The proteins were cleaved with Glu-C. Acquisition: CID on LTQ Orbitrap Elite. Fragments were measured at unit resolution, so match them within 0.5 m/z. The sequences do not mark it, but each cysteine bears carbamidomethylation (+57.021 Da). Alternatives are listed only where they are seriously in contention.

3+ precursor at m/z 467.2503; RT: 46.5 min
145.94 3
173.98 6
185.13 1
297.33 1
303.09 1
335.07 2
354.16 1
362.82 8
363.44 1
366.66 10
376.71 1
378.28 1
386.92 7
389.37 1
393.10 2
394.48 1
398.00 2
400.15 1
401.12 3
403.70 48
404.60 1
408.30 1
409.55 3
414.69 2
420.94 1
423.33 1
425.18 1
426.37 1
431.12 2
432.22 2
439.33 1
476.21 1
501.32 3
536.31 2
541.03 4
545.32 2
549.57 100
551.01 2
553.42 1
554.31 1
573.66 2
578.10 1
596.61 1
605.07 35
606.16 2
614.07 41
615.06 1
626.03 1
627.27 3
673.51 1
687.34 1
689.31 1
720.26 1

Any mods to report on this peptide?
Yes - acetylation on the N-terminus.

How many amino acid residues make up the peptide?
The peptide has 11 residues.

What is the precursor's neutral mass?
Computed: 1398.729 Da. Method: (m/z − 1.00728) × 3.

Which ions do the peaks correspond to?
401.12 (y6^2) | 549.57 (y9^2 +PAQ) | 366.66 (y9^3) | 614.07 (y10^2 +E) | 173.98 (b1 +(ac)-M) | 605.07 (y10-H2O^2) | 145.94 (a1)

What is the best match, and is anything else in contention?
(ac)-MEPAQKKLRQE (prob. 0.99)

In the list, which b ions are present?
b1.

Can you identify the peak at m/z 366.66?
The ion observed at m/z 366.66 is y9^3. It represents the last 9 residues (PAQKKLRQE), charge 3+.